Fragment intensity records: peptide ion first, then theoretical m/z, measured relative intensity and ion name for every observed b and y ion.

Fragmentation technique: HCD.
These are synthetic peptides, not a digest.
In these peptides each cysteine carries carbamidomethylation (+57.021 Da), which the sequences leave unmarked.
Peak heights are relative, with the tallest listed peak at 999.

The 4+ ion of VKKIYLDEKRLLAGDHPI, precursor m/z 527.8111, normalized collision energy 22
228.171	98	b(2)
229.155	553	y(2)
316.710	8	b(5)++
356.266	7	b(3)
366.214	9	y(3)
373.252	38	b(6)++
416.907	375	y(11)+++
425.259	6	b(10)+++
430.766	32	b(7)++
455.249	19	y(12)+++
469.350	11	b(4)
492.944	13	y(13)+++
495.287	40	b(8)++
496.288	10	y(9)++
500.648	27	b(12)+++
538.262	17	y(5)
547.298	32	y(14)+++
560.335	54	y(10)++
581.677	39	b(15)+++
584.993	81	y(15)+++
609.299	14	y(6)
624.857	43	y(11)++
627.363	435	b(16)+++
627.691	999	y(16)+++
637.385	8	b(10)++
670.390	127	y(17)+++
682.370	61	y(12)++
738.912	18	y(13)++
820.444	17	y(14)++
860.524	82	b(7)
872.012	41	b(15)++

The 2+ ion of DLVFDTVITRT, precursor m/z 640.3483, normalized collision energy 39
120.066	75	y(1)
229.118	999	b(2)
276.167	83	y(2)
328.187	141	b(3)
377.214	102	y(3)
490.298	207	y(4)
589.367	202	y(5)
690.414	482	y(6)
805.441	408	y(7)
952.510	638	y(8)
1051.578	100	y(9)

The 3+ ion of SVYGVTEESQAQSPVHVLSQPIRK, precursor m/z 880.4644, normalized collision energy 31
147.113	36	y(1)
187.108	389	b(2)
303.214	70	y(2)
350.171	99	b(3)
407.193	359	b(4)
506.261	51	b(5)
513.351	393	y(4)
539.330	105	y(9)++
607.309	27	b(6)
637.391	129	y(11)++
641.409	82	y(5)
680.907	180	y(12)++
728.441	290	y(6)
744.936	94	y(13)++
780.454	278	y(14)++
841.525	451	y(7)
844.484	69	y(15)++
888.000	452	y(16)++
940.594	225	y(8)
952.521	434	y(17)++
1017.042	312	y(18)++
1067.566	999	y(19)++
1077.653	211	y(9)
1117.100	147	y(20)++
1145.611	364	y(21)++
1176.721	28	y(10)
1227.143	308	y(22)++
1273.774	424	y(11)
1360.806	272	y(12)
1488.865	126	y(13)
1559.902	128	y(14)